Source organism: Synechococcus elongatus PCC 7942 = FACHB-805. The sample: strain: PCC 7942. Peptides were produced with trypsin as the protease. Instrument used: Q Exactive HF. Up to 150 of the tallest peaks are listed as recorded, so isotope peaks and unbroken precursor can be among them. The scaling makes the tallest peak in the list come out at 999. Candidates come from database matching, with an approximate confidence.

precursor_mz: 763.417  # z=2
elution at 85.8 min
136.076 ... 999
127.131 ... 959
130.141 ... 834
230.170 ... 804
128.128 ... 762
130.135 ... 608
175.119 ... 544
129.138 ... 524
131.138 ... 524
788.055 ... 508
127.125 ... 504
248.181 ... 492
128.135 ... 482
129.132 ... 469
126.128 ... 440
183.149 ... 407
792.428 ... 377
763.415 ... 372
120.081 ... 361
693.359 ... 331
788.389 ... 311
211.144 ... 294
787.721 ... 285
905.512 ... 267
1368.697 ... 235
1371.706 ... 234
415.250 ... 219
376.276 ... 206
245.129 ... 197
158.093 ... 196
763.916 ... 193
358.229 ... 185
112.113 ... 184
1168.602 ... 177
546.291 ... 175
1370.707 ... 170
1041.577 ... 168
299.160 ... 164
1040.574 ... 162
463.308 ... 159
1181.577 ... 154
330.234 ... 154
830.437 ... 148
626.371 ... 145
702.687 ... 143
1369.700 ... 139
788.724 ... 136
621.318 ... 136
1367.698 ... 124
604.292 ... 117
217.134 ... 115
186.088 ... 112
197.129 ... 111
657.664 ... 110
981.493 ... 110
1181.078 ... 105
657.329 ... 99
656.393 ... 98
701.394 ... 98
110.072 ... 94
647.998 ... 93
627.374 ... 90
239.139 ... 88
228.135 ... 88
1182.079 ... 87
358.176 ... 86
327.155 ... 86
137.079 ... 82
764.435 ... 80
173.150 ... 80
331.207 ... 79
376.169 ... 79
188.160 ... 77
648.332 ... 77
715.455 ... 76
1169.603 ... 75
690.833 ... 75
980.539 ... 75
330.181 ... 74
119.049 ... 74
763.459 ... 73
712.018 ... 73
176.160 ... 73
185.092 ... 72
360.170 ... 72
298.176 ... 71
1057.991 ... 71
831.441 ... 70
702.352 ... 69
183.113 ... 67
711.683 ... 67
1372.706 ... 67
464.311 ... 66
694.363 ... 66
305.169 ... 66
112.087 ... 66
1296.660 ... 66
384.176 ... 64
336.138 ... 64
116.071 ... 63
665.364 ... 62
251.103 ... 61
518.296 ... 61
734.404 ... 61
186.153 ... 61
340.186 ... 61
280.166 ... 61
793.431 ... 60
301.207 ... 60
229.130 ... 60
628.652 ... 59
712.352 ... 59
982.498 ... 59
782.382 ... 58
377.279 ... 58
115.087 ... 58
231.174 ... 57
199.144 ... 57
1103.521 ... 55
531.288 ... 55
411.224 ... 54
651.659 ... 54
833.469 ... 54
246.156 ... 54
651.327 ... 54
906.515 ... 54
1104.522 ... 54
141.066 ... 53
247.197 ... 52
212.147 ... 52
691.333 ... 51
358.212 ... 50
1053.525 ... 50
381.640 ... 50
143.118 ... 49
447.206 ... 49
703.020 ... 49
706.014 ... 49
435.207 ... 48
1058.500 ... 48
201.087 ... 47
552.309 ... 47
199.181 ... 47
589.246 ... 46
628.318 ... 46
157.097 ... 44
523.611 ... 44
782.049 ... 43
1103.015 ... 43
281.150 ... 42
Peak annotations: 175.12: y1 +R, 246.16: y2 +A, 621.32: y5 +PFM, 734.40: y6 +L, 833.47: y7 +V, 980.54: y8 +F, 1168.60: y10 +GM, 358.23: b1 +[TMT6plex]-Q, 415.25: b2 +G, 546.29: b3 +M, 693.36: b4 +F, 792.43: b5 +V, 905.51: b6 +L, 158.09: y1-NH3, 229.13: y2-NH3, 360.17: y3-NH3, 604.29: y5-NH3, 330.23: a1, 518.30: a3, 665.36: a4, 764.44: a5, 763.42: p 2+, 336.14: internal GMF, 358.21: internal LPF, 376.17: internal PFM, 435.21: internal GMFV, 447.21: internal PFMA, 112.09: imm R-NH3, 120.08: imm F, 230.17: cleaved tag, 126.13: reporter ion, 127.13: reporter ion, 127.13: reporter ion, 128.13: reporter ion, 128.14: reporter ion, 129.13: reporter ion, 129.14: reporter ion, 130.14: reporter ion, 130.14: reporter ion, 131.14: reporter ion, 231.17: cleaved tag 13C, 694.36: b4 13C, 763.92: p 2+ 13C, 793.43: b5 13C, 906.52: b6 13C, 1169.60: y10 13C
Putative peptide: [TMT6plex]-QGMFVLPFMAR
Confidence: 0.99
Formula: C68[13C]4H113N16[15N]O15S2
Explained intensity: 51%
Bond coverage: 8 of 10
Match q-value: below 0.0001
Protein: Photosystem II CP47 reaction center protein (psbB, P31094)
Protein's organism: Synechococcus elongatus
Observed mass: 1524.819 Da
Residues the ladder does not order: P7-M9